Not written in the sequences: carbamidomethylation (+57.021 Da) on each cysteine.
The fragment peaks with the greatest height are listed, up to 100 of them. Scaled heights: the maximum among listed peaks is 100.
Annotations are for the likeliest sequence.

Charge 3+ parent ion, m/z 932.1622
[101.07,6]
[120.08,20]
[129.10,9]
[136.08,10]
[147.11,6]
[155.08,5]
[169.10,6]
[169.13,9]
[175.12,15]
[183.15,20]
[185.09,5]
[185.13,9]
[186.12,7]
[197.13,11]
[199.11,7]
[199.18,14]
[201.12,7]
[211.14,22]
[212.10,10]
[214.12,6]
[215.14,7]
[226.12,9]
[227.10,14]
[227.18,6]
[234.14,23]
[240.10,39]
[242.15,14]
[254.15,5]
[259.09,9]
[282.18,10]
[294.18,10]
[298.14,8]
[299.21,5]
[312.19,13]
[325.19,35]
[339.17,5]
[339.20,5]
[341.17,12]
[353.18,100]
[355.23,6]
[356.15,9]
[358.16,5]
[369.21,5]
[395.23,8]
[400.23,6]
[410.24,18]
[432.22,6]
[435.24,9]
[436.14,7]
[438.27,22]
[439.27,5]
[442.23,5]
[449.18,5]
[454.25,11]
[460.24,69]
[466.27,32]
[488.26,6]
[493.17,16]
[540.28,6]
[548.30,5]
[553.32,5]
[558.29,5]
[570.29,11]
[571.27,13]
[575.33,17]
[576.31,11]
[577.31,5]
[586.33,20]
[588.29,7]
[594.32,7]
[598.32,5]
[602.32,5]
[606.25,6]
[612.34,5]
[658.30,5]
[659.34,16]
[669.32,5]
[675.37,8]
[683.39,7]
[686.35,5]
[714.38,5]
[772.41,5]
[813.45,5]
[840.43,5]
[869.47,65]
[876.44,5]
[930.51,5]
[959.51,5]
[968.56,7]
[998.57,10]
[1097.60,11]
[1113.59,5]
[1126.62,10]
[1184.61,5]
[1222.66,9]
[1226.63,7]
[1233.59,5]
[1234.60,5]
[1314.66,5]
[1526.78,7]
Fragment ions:
- y1 +K, 147.11
- y2 +S, 234.14
- y4 +PE, 460.24
- y5 +Q, 588.29
- y6 +A, 659.34
- y8 +PL, 869.47
- y8^2, 435.24
- y11 +EEV, 1226.63
- y15, 1526.78
- b2 +[Gln->pyro-Glu]-QQ, 240.10
- b3 +L, 353.18
- b4 +I, 466.27
- b5 +Q, 594.32
- y1-H2O, 129.10
- y4-H2O, 442.23
- y5-H2O, 570.29
- y5-NH3, 571.27
- y10-H2O^2, 540.28
- b5-H2O, 576.31
- a2, 212.10
- a3, 325.19
- a4, 438.27
- internal-VP-CO, 169.13
- internal-PL-CO, 183.15
- internal-LA, 185.13
- internal-VP, 197.13
- internal-PE-CO, 199.11
- internal-LI-CO, 199.18
- internal-PL, 211.14
- internal-GGV, 214.12
- internal-LT, 215.14
- internal-QP, 226.12
- internal-PE, 227.10
- internal-LI, 227.18
- internal-QL, 242.15
- internal-EE, 259.09
- internal-PLA, 282.18
- internal-PLT-H2O, 294.18
- internal-PLT, 312.19
- internal-IQP, 339.20
- internal-VEE, 358.16
- internal-PLAQ, 410.24
- internal-PLTTYV, 675.37
- Q immonium, 101.07
- Y immonium, 136.08
Assignment: [Gln->pyro-Glu]-QQLIQPLTTYVSGGVEEVPLAQPESK, confident
Elemental formula: C125H200N30O42 | Error: +7.6 ppm | Explained intensity: 66% | Bonds covered: 12 of 25 | Precursor neutral mass: 2793.465 Da

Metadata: Sample organism: Homo sapiens. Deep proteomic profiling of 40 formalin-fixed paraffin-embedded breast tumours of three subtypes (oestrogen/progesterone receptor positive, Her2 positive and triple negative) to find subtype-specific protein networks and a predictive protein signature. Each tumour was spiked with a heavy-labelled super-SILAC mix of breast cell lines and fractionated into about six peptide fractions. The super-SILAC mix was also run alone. The fragmentation method was HCD.